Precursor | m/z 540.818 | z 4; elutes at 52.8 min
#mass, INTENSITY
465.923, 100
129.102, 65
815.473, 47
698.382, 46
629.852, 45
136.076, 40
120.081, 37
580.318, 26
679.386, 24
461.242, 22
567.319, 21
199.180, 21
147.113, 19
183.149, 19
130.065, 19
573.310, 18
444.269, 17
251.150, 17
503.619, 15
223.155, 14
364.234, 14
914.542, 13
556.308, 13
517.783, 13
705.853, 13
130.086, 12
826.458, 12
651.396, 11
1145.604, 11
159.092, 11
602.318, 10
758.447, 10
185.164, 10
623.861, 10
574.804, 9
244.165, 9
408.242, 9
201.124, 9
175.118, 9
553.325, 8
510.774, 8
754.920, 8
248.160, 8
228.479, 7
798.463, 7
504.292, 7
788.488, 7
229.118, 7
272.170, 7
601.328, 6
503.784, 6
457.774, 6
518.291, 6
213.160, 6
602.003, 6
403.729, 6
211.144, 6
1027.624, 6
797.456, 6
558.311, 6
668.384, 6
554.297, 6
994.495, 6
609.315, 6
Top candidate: LDKAQIHDLVLVGGSTRIPK (0.99)
Mods: none
Formula: C96H166N28O28
Theoretical neutral mass: 2159.2426 Da
Matched intensity: 31%
Precursor neutral mass: 2159.243 Da
Residues whose order the peaks leave open: L1-D2, K3-Q5, I6-H7, G14-R17
Peak labels: [(129.102, "y1-H2O"), (815.473, "y8"), (461.242, "b8^2+"), (567.319, "b10^2+"), (147.113, "y1"), (914.542, "y9"), (556.308, "b5"), (517.783, "b9^2+"), (130.086, "y1-NH3"), (758.447, "y7"), (623.861, "b11^2+"), (244.165, "y2"), (408.242, "y8^2+"), (201.124, "a2"), (229.118, "b2"), (457.774, "y9^2+"), (602.003, "b17^3+"), (403.729, "b7^2+"), (1027.624, "y10"), (797.456, "y8-H2O"), (558.311, "b10-H2O^2+")]

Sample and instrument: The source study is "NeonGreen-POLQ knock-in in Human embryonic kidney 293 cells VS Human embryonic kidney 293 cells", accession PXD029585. Species of origin: Homo sapiens. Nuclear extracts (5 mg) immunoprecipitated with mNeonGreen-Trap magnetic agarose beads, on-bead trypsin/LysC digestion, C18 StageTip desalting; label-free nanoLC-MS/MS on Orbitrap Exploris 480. Recorded for this sample: strain: HEK-293T; material: nuclear extract; extract: mNeonGreen-Trap immunoprecipitation. The digest was prepared with trypsin. Fragmentation by HCD; spectra measured on Orbitrap Exploris 480.